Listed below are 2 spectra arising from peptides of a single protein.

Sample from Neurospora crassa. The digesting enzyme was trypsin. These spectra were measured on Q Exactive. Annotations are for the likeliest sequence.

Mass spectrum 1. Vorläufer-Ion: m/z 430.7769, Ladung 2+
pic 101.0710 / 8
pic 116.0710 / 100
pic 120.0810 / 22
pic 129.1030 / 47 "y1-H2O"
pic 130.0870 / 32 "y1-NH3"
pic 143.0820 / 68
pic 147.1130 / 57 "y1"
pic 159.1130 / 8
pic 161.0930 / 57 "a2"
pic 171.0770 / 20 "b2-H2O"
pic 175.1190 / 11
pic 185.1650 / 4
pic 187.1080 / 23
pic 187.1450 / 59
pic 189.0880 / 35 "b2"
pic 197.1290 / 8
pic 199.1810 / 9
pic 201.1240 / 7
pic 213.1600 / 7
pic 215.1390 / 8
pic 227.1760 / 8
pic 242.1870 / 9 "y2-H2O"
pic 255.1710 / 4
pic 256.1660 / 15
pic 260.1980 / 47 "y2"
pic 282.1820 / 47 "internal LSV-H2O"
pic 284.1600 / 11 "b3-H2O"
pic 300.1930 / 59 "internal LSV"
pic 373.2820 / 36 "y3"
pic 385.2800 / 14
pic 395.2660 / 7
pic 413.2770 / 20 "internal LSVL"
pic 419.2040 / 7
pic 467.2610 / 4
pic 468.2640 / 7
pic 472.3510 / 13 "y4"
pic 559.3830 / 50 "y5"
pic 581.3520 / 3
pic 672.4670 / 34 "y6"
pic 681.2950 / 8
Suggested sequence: STLSVLLK (99%)

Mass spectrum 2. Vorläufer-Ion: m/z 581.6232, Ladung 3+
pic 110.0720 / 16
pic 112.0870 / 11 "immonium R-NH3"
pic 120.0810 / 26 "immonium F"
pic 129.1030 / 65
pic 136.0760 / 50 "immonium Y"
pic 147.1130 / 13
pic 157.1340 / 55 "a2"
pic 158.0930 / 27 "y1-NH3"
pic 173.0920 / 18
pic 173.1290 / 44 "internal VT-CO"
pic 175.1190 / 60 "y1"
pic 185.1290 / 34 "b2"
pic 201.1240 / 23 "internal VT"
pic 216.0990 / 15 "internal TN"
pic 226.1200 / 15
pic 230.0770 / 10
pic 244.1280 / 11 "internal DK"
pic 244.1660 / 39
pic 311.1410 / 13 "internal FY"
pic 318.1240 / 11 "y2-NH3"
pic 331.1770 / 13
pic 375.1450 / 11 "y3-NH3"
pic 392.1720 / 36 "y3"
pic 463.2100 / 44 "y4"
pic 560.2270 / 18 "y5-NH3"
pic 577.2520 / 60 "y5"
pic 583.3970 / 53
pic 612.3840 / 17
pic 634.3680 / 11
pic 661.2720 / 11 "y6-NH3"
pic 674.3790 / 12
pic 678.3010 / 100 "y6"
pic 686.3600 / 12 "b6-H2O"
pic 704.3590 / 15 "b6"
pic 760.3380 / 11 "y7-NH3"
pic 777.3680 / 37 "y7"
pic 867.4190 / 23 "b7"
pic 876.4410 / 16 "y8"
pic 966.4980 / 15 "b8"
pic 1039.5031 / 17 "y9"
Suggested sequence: LAEDKFYVVTNAGC(cam)R (99%)

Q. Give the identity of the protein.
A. Aminomethyltransferase (NCU02727, Q7SGC2).

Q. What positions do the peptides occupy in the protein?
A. STLSVLLK (166-173), LAEDKFYVVTNAGCR (189-203).

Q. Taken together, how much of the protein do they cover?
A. Sequence coverage is 5% (23 of 477 residues).